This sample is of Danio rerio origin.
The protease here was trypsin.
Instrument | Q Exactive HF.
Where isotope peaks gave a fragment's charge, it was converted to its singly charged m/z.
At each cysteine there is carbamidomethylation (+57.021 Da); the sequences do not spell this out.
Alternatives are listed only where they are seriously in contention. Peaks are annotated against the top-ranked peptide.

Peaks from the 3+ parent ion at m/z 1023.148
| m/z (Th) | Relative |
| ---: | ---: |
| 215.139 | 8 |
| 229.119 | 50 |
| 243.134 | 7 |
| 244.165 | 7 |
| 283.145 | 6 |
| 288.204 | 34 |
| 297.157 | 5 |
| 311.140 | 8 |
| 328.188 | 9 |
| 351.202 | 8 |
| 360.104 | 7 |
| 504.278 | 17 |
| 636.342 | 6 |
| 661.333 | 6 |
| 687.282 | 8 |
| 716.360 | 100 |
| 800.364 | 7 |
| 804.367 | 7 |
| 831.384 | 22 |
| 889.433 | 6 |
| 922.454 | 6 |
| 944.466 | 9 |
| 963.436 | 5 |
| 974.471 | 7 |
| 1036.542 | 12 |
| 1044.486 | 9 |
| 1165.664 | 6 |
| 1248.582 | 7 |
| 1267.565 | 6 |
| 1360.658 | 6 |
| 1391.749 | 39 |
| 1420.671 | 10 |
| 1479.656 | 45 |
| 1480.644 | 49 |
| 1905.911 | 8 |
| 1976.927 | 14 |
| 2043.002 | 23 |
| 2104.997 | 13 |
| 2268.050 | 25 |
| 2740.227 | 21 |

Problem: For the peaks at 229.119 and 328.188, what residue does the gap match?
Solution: The spacing of 99.069 matches valine (V), whose residue mass is 99.068.

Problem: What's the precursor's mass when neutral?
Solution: Mass (neutral) 3066.422 Da, computed as (m/z − 1.00728) × 3.

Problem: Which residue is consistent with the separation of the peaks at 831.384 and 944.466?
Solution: Taking the difference yields 113.082, in agreement with leucine or isoleucine (L/I), residue mass 113.084.

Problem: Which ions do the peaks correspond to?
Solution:
- 716.360: y6
- 229.119: b2
- 1479.656: y12
- 288.204: y2
- 2268.050: y19
- 831.384: y7
- 2740.227: y23
- 504.278: y4
- 1976.927: y17
- 2104.997: y18
- 944.466: y8
- 1044.486: y18-17(2+)
- 328.188: b3
- 687.282: b6
- 1905.911: y16
- 360.104: int(DED)
- 800.364: b7
- 804.367: y13(2+)
- 1248.582: y21(2+)
- 1267.565: y10
- 963.436: b8

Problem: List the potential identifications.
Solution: DLVDEDLYQALNAKPDCYIDPDTDLR (confidence 0.99)